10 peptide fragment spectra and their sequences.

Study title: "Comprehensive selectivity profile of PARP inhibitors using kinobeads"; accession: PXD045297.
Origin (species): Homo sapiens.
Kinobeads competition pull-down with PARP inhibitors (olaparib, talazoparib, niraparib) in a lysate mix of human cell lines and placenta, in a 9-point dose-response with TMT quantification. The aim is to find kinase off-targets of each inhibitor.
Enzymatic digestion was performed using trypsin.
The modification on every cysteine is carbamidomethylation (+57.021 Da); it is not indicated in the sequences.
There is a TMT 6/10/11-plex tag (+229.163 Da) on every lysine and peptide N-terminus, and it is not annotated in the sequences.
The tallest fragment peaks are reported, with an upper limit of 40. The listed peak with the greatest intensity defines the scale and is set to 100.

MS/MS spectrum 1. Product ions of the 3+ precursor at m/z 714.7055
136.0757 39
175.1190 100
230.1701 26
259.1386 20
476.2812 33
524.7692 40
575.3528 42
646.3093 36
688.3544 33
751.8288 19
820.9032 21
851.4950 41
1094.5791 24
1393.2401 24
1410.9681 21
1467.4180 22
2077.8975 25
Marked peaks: 136.08 [immonium Y]; 175.12 [y1]; 230.17 [intact tag]; 259.14 [y2-NH3]; 476.28 [y4]; 524.77 [b7^2]; 575.35 [y5]; 646.31 [b9^2]; 688.35 [b4-NH3]; 851.50 [y7]; 1094.58 [y9]
Suggested sequence: DRFGIDDQDYLVSLTR (confidence 0.90)
Observed mass: 2141.095 Da; Order not shown by the fragments: D1-D7, Q8-D9, Y10-L11, S13-T15

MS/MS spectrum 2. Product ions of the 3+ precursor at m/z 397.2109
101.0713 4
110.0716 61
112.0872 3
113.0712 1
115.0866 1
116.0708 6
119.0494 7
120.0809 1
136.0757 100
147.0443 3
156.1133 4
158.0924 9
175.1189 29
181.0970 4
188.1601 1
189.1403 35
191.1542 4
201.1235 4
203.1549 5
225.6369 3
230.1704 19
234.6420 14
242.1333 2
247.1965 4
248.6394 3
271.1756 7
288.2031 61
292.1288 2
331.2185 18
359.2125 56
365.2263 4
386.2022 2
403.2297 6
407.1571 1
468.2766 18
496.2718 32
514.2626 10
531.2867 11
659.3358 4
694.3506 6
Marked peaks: 101.07 [immonium Q]; 110.07 [immonium H]; 112.09 [immonium R-NH3]; 136.08 [immonium Y]; 158.09 [y1-NH3]; 175.12 [y1]; 230.17 [intact tag]; 248.64 [b2^2]; 271.18 [y2-NH3]; 288.20 [y2]; 292.13 [YQ internal]; 331.22 [a1]; 359.21 [b1]; 386.20 [y3-NH3]; 403.23 [y3]; 407.16 [YQD internal]; 468.28 [a2]; 496.27 [b2]; 514.26 [y4-NH3]; 531.29 [y4]; 659.34 [b3]; 694.35 [y5]
Suggested sequence: EHYQDLR (confidence 0.99)
Observed mass: 1188.611 Da; Order not shown by the fragments: none

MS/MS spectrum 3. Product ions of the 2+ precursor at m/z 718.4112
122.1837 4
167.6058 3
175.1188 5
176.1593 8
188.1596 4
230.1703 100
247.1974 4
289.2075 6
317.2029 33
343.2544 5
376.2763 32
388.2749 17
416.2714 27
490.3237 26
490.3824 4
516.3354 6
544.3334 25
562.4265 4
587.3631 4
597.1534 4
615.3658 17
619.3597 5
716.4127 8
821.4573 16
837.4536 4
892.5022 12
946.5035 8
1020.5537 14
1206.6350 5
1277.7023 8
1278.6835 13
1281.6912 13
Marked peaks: 230.17 [intact tag]; 289.21 [a1]; 317.20 [b1]; 376.28 [y1]; 388.27 [a2]; 416.27 [b2]; 490.32 [y2]; 516.34 [a3]; 544.33 [b3]; 615.37 [b4]; 619.36 [y3]; 716.41 [b5]; 821.46 [y5]; 892.50 [y6]; 946.50 [b7]; 1020.55 [y7]
Suggested sequence: SVQATTENK (confidence 0.99)
Observed mass: 1434.808 Da; Order not shown by the fragments: none

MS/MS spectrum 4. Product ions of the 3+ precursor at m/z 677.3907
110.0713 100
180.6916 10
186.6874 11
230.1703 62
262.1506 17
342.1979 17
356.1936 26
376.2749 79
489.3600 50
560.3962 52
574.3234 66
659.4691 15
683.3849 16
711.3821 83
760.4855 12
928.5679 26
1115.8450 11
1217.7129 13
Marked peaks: 110.07 [immonium H]; 230.17 [intact tag]; 356.19 [b4^2]; 376.27 [y1]; 489.36 [y2]; 560.40 [y3]; 574.32 [b3]; 659.47 [y4]; 683.38 [a4]; 711.38 [b4]; 928.57 [y7-CH4SO]
Suggested sequence: LACHILTGEM(ox)VAIK (confidence 0.90)
Observed mass: 2029.150 Da; Order not shown by the fragments: L1-C3, I5-M10

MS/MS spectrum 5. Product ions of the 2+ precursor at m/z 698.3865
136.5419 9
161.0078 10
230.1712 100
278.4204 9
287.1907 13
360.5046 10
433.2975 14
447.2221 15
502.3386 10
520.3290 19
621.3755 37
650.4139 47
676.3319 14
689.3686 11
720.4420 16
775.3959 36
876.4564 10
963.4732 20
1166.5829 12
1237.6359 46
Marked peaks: 230.17 [intact tag]; 287.19 [b1]; 433.30 [y2]; 447.22 [b2]; 520.33 [y3]; 621.38 [y4]; 676.33 [b4]; 720.44 [y5]; 775.40 [b5]; 963.47 [b7]
Suggested sequence: GCQTVTSGK (confidence 0.99)
Observed mass: 1394.758 Da; Order not shown by the fragments: Q3-T4, G8-K9

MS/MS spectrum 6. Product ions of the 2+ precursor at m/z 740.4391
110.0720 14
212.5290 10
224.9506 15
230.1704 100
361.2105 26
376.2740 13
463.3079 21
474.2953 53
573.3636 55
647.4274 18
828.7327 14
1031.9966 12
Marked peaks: 230.17 [intact tag]; 361.21 [b1]; 376.27 [y1]; 463.31 [y2]; 474.30 [b2]; 573.36 [b3]; 647.43 [y4]
Suggested sequence: MLVMELASK (confidence 0.99)
Observed mass: 1478.864 Da; Order not shown by the fragments: M4-E5, L6-A7

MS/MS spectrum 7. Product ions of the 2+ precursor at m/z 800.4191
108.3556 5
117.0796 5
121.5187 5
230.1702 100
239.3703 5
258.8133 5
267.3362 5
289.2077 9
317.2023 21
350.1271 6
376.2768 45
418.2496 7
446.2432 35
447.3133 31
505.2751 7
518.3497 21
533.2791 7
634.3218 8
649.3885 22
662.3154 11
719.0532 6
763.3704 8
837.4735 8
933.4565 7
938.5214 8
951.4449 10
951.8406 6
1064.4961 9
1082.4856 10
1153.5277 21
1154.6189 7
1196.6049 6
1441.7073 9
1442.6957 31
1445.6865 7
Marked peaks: 230.17 [intact tag]; 289.21 [a1]; 317.20 [b1]; 376.28 [y1]; 418.25 [a2]; 446.24 [b2]; 447.31 [y2]; 505.28 [a3]; 518.35 [y3]; 533.28 [b3]; 634.32 [a4]; 649.39 [y4]; 662.32 [b4]; 763.37 [b5]; 837.47 [y6]; 938.52 [y7]; 951.44 [b7]; 1064.50 [b8-H2O]; 1082.49 [b8]; 1153.53 [b9]
Suggested sequence: SESETSTMAAK (confidence 0.99)
Observed mass: 1598.824 Da; Order not shown by the fragments: S6-T7

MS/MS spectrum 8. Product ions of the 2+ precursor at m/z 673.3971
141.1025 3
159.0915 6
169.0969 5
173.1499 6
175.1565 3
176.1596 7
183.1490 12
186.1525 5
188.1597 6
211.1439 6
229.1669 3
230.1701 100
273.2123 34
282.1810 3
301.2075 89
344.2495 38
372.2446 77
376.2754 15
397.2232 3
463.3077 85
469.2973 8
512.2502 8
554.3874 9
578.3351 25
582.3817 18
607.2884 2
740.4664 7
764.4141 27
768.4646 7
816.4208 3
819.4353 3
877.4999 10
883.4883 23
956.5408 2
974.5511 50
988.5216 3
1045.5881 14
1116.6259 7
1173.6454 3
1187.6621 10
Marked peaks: 141.10 [AP-CO internal]; 159.09 [immonium W]; 169.10 [AP internal]; 183.15 [PL-CO internal]; 211.14 [PL internal]; 230.17 [intact tag]; 273.21 [a1]; 282.18 [APL internal]; 301.21 [b1]; 344.25 [a2]; 372.24 [b2]; 376.28 [y1]; 397.22 [PLW internal]; 463.31 [y2]; 469.30 [b3]; 512.25 [PLWD internal]; 554.39 [a4]; 578.34 [y3]; 582.38 [b4]; 740.47 [a5]; 764.41 [y4]; 768.46 [b5]; 877.50 [y5]; 883.49 [b6]; 956.54 [y6-H2O]; 974.55 [y6]; 1045.59 [y7]
Suggested sequence: AAPLWDSK (confidence 0.99)
Observed mass: 1344.780 Da; Order not shown by the fragments: none

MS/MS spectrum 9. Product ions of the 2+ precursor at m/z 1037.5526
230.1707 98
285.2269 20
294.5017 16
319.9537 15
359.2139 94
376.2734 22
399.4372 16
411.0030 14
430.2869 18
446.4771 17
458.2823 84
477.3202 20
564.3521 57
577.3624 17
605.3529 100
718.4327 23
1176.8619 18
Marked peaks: 230.17 [intact tag]; 359.21 [b1]; 376.27 [y1]; 430.29 [a2]; 458.28 [b2]; 477.32 [y2]; 564.35 [y3]; 577.36 [a3]; 605.35 [b3]; 718.43 [b4]
Suggested sequence: EVFISGSFNNWSTK (confidence 0.99)
Observed mass: 2073.091 Da; Order not shown by the fragments: S5-W11

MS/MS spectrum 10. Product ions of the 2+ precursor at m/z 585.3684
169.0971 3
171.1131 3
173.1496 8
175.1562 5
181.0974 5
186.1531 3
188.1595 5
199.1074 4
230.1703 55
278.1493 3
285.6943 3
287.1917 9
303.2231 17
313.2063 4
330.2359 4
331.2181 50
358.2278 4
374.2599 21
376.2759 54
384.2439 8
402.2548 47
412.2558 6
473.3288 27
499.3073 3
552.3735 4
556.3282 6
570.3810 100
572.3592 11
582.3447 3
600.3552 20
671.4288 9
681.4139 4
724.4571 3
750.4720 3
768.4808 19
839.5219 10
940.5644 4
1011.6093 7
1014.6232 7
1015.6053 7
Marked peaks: 169.10 [AP internal]; 171.11 [PT-CO internal]; 181.10 [PT-H2O internal]; 199.11 [PT internal]; 230.17 [intact tag]; 303.22 [a1]; 331.22 [b1]; 374.26 [a2]; 376.28 [y1]; 384.24 [b2-H2O]; 402.25 [b2]; 473.33 [y2]; 499.31 [b3]; 552.37 [y3-H2O]; 570.38 [y3]; 572.36 [a4]; 582.34 [b4-H2O]; 600.36 [b4]; 671.43 [y4]; 750.47 [y5-H2O]; 768.48 [y5]; 839.52 [y6]
Suggested sequence: TAPTPPK (confidence 0.99)
Observed mass: 1168.722 Da; Order not shown by the fragments: none